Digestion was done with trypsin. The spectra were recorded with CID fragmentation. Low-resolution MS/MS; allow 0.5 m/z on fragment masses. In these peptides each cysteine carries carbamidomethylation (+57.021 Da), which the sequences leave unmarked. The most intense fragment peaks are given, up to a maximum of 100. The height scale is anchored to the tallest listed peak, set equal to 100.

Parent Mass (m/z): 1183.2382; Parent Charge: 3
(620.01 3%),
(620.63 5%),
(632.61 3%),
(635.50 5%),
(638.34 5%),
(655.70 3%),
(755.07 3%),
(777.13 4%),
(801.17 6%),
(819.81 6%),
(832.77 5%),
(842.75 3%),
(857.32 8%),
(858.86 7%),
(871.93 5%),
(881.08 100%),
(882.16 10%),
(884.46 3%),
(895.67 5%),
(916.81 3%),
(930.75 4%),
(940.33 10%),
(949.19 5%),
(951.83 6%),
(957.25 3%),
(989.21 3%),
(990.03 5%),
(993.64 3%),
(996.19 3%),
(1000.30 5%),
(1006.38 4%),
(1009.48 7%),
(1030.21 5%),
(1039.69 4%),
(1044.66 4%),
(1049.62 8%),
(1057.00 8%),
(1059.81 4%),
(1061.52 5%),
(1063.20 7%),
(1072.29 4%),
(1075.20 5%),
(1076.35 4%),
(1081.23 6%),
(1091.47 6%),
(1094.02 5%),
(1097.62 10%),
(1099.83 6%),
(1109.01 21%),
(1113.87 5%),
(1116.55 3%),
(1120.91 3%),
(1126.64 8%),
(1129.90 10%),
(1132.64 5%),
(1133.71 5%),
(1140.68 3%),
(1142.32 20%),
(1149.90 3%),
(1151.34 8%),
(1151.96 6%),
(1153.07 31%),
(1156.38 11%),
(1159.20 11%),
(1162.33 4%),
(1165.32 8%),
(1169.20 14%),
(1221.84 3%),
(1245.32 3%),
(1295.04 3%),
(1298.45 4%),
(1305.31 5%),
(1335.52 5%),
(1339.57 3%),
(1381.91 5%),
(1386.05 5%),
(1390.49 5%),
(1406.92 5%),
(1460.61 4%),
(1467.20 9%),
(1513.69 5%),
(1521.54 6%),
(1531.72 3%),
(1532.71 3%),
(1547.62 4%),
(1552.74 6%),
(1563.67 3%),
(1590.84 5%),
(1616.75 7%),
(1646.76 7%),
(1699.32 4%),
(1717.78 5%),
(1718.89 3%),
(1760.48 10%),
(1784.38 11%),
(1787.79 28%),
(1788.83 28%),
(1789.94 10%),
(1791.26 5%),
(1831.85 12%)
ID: AASAIESFALEQLEANAAPPEVSELTSADVMEEK
Est. probability: 90%
Other contenders: none found
Mods: none; Formula: C152H243N37O58S; Mass error: +0.1 ppm; Matched intensity: 30%; Bond coverage: 7 of 33; Stretches of unproven order: A1-F8, A9-L13, N16-A17, P19-L25, T26-K34
Peak annotations: 1009.48 is y9; 1760.48 is y16; 881.08 is y16^2; 1831.85 is y17; 1109.01 is y21^2; 1386.05 is y26^2; 1460.61 is b14; 1531.72 is b15; 1787.79 is b18; 1513.69 is b15-H2O; 1532.71 is b15 13C; 1788.83 is b18 13C